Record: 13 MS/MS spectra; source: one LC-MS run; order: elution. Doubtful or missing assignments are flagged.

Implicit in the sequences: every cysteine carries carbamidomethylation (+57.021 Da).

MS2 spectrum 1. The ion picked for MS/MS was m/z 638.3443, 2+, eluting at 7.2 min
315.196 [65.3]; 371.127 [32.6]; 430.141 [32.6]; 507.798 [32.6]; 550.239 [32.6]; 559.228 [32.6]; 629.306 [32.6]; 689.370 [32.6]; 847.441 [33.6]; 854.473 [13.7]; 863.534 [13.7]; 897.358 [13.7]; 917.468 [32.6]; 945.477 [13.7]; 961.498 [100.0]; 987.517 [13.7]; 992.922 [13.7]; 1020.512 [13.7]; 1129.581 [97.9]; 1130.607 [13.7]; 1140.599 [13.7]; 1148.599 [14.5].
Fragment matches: 961.498 b_9, 1129.581 b_11, 847.441 b_8, 689.370 b_6, 1020.512 y_10
Ranking:
#1 VRYGVNSANPAK (confidence 90%)

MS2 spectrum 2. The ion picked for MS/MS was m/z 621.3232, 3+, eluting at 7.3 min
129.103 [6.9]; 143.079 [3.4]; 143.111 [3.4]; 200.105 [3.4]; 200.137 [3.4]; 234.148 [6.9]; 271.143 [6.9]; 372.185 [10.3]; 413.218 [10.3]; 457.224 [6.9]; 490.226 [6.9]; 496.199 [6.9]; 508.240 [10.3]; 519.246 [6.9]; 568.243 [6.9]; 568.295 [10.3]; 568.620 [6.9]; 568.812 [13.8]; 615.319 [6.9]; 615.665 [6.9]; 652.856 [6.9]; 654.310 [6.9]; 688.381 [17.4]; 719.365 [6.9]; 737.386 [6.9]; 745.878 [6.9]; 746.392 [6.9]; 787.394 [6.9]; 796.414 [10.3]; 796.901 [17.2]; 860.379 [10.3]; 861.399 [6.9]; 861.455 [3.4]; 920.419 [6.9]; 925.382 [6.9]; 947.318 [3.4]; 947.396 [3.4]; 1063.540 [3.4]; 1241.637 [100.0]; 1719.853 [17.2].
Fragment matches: 688.381 y_13++, 1719.853 y_16, 372.185 b_4, 796.414 y_15++, 129.103 y_1-H2O, 234.148 y_2, 271.143 b_3, 615.319 p-H2O+++, 652.856 y_12++, 737.386 y_14-NH3++, 745.878 y_14++, 787.394 y_15-H2O++, 143.079 b_2
Ranking:
#1 AAQTDAAGTKLDDKEISK (confidence 90%)

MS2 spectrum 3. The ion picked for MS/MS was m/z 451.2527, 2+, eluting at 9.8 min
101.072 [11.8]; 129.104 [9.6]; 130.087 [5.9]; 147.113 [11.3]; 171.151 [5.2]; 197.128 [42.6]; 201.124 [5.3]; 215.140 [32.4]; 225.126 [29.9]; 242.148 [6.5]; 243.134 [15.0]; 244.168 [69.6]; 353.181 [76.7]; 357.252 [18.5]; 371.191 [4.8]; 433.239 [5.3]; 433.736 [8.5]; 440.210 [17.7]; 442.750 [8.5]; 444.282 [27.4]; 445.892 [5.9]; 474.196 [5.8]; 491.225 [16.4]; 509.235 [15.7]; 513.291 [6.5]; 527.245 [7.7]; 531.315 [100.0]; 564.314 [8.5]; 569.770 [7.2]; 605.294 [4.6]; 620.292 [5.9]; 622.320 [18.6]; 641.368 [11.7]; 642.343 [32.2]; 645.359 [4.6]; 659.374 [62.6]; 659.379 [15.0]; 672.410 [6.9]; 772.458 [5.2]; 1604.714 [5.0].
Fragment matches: 531.315 y_5, 353.181 b_3-H2O, 244.168 y_2, 659.374 y_6, 215.140 a_2, 642.343 y_6-NH3, 225.126 b_2-H2O, 444.282 y_4, 357.252 y_3, 440.210 b_4-H2O, 243.134 b_2, 101.072 Q immonium, 641.368 y_6-H2O, 147.113 y_1, 129.104 y_1-H2O, 527.245 b_5-H2O, 130.087 y_1-NH3, 201.124 internal-SL, 772.458 y_7, 371.191 b_3
Ranking:
#1 ELQSSLPK (confidence 99%)

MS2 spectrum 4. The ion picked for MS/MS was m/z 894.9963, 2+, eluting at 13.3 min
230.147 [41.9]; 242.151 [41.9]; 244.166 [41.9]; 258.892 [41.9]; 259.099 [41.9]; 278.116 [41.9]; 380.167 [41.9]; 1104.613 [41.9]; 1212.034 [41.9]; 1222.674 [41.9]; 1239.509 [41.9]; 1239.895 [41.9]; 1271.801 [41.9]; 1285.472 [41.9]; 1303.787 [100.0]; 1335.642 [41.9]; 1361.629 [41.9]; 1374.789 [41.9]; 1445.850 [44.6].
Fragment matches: 1303.787 y_12, 1445.850 y_14, 244.166 y_2, 1374.789 y_13
Ranking:
#1 NASAAAPVELTPPPTKPK (confidence 60%)

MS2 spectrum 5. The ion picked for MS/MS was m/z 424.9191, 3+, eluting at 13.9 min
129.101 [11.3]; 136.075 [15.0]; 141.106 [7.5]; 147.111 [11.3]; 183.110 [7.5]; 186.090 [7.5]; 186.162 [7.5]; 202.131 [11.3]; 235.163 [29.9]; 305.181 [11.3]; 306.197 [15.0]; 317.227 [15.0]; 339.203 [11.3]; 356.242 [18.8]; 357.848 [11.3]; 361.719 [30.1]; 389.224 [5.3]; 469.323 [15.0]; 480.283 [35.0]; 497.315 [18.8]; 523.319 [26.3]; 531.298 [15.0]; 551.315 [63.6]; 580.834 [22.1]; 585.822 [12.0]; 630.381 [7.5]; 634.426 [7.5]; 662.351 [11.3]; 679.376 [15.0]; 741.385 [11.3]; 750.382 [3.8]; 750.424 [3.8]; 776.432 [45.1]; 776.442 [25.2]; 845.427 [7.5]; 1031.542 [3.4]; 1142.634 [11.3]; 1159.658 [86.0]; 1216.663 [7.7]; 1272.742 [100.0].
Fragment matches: 1272.742 p, 1159.658 y_10, 551.315 y_5, 776.432 y_7, 480.283 y_4, 361.719 b_6++, 523.319 y_9++, 776.442 b_7-NH3, 356.242 a_3, 497.315 b_4, 136.075 Y immonium, 469.323 a_4, 679.376 y_6, 129.101 y_1-H2O, 147.111 y_1, 339.203 internal-IPQ, 662.351 y_6-NH3, 1142.634 y_10-NH3
Ranking:
#1 LNRIPQAYGIK (confidence 99%)

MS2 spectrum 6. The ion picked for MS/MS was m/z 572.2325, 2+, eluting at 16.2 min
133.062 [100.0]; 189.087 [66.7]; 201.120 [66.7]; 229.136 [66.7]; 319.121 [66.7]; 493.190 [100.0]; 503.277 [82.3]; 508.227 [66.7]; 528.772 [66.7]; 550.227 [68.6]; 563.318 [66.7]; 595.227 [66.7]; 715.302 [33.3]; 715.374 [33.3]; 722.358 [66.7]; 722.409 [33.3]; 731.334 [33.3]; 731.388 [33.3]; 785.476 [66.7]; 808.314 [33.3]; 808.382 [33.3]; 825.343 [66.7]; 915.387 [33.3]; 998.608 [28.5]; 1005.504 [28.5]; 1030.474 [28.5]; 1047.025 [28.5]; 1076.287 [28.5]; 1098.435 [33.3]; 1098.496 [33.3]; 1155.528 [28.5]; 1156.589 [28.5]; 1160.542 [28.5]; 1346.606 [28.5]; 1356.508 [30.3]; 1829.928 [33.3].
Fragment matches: 133.062 y_1, 493.190 b_4, 319.121 y_3, 825.343 b_7, 808.314 b_7-NH3
Ranking:
#1 FTEDFGQEGN (confidence 90%)

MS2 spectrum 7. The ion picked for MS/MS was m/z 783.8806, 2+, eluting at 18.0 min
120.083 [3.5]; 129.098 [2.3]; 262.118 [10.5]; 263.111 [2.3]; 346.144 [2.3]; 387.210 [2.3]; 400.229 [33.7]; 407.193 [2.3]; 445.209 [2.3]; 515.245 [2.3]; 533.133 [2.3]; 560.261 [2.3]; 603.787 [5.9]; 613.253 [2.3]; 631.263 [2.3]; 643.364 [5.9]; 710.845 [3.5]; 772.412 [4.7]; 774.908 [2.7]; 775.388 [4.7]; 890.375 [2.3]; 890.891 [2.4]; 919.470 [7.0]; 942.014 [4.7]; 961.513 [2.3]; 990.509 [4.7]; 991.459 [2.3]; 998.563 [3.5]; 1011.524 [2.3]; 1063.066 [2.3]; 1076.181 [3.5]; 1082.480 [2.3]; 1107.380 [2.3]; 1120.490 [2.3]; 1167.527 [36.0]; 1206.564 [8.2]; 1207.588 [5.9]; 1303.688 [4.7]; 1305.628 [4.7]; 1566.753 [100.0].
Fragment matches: 1566.753 p, 1167.527 b_10, 400.229 y_3, 262.118 b_2, 1206.564 y_10, 919.470 y_7, 643.364 y_5, 603.787 y_10++, 990.509 y_8, 1305.628 y_11, 120.083 F immonium, 631.263 b_6-NH3
Ranking:
#1 FNVSEAFEKDPQR (confidence 99%)

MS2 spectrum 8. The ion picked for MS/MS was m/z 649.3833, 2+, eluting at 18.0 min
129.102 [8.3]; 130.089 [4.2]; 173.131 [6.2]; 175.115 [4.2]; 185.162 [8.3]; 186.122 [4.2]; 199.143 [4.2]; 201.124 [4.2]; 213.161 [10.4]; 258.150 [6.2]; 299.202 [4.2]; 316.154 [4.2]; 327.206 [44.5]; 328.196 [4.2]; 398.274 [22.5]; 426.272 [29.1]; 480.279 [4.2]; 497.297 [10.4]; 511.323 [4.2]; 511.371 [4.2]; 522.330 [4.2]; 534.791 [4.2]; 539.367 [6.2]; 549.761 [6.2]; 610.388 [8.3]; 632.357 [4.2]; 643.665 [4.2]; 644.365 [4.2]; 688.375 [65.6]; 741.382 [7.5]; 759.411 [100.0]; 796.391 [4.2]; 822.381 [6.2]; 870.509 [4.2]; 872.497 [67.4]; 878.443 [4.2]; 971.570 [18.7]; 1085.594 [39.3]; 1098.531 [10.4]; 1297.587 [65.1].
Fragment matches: 759.411 y_7, 872.497 y_8, 688.375 y_6, 327.206 b_3, 1085.594 y_10, 426.272 b_4, 398.274 a_4, 971.570 y_9, 213.161 b_2, 185.162 a_2, 610.388 b_6, 299.202 a_3, 522.330 b_5-NH3, 534.791 y_10-NH3++
Ranking:
#1 IVNVIAGTNIQR (confidence 90%)

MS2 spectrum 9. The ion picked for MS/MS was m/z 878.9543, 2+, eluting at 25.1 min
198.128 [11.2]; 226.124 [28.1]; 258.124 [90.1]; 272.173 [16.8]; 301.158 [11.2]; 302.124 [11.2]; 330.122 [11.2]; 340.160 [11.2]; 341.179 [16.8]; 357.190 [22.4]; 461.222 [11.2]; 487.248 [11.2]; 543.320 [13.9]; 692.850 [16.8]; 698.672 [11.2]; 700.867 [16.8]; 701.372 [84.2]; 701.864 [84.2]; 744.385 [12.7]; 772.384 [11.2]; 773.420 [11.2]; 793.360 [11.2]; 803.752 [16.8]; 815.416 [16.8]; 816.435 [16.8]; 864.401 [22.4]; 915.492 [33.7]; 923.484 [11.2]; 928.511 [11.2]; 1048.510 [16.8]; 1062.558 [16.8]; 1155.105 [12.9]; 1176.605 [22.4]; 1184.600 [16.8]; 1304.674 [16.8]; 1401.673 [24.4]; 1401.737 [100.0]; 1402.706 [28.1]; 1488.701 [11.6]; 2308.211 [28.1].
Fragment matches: 258.124 b_2, 357.190 b_3, 700.867 y_13++, 815.416 y_8, 543.320 y_5, 744.385 y_7
Ranking:
#1 AWVPQNFVANSPVEAK (confidence 90%)

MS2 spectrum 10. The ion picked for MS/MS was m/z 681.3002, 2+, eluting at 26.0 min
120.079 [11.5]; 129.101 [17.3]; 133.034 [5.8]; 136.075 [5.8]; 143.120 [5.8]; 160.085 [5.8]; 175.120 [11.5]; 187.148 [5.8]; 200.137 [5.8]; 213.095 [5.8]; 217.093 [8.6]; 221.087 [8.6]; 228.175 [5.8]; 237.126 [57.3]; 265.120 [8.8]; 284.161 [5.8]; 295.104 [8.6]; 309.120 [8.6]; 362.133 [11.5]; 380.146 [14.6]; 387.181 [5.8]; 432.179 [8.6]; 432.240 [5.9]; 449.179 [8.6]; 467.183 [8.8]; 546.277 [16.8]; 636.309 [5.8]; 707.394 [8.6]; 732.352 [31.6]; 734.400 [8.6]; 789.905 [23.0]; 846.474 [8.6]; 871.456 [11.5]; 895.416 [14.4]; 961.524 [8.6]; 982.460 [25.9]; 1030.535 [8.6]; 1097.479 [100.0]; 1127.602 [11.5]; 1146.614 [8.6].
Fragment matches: 1097.479 y_8, 237.126 a_2, 732.352 y_5, 982.460 y_7, 546.277 y_4, 380.146 b_3, 895.416 y_6, 175.120 y_1, 362.133 b_3-H2O, 265.120 b_2, 467.183 b_4, 432.240 y_3, 136.075 Y immonium
Ranking:
#1 TYDSYWNWAR (confidence 99%)

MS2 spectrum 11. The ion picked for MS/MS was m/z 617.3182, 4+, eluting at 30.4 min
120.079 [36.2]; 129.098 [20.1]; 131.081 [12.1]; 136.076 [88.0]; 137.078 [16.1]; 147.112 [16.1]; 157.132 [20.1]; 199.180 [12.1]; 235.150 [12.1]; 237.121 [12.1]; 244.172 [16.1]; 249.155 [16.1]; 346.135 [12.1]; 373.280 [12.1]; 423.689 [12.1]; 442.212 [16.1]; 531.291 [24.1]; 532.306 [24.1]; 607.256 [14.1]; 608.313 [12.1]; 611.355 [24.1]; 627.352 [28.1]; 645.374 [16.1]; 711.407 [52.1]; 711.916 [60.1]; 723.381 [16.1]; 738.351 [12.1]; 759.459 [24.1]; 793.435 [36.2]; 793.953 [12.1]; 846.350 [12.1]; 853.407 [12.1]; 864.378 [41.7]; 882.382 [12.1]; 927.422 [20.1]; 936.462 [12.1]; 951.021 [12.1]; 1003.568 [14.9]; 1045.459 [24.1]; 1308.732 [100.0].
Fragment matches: 1308.732 y_11, 136.076 Y immonium, 711.407 y_12++, 864.378 b_8-H2O, 120.079 F immonium, 611.355 y_10++, 1045.459 b_9, 137.078 Y immonium M+1, 147.112 y_1, 373.280 y_3, 882.382 b_8
Ranking:
#1 SKDEFSSTYLSAFPVRYDLLK (confidence 90%)

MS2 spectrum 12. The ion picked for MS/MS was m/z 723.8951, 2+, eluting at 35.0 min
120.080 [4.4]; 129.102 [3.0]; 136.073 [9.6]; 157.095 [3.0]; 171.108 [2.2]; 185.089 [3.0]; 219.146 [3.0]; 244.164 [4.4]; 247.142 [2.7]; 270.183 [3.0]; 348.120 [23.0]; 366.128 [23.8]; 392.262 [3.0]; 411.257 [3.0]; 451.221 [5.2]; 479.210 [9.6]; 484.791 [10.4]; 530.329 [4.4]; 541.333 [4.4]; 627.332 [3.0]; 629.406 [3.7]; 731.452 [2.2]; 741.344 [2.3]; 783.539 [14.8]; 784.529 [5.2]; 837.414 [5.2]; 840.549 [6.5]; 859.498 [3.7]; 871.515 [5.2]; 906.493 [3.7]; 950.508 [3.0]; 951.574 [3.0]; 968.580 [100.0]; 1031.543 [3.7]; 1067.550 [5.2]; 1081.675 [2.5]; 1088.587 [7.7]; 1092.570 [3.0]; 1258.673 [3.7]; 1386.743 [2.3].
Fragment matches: 968.580 y_8, 366.128 b_3, 348.120 b_3-H2O, 484.791 y_8++, 136.073 Y immonium, 479.210 b_4, 871.515 y_7, 530.329 y_4, 541.333 y_9++, 629.406 y_5, 1081.675 y_9
Ranking:
#1 DSYIPEIVIELR (confidence 90%)

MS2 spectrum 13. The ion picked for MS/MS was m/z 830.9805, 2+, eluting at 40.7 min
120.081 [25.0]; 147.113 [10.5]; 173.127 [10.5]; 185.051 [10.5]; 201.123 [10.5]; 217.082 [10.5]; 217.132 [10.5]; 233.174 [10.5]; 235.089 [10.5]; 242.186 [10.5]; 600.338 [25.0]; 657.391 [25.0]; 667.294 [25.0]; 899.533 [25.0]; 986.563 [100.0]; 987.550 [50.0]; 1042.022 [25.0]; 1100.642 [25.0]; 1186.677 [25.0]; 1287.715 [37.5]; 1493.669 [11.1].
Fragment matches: 986.563 y_10, 1287.715 y_13, 120.081 F immonium, 600.338 y_6, 657.391 b_6-H2O, 899.533 y_9, 1100.642 b_11-H2O, 1186.677 y_12, 147.113 y_1, 201.123 internal-SI
Ranking:
#1 LFITSISSVLGELGPK (confidence 90%)

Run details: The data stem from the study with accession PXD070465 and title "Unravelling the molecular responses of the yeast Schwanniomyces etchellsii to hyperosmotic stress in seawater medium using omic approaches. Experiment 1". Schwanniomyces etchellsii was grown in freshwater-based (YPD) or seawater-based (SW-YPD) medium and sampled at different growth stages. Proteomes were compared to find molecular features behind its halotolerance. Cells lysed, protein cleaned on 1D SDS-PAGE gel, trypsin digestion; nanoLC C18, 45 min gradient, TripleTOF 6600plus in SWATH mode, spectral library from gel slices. The sample: organism: Schwanniomyces etchellsii; strain: CECT 11406; material: yeast cells. Protein digestion was performed with trypsin. Which instrument? TripleTOF 6600+.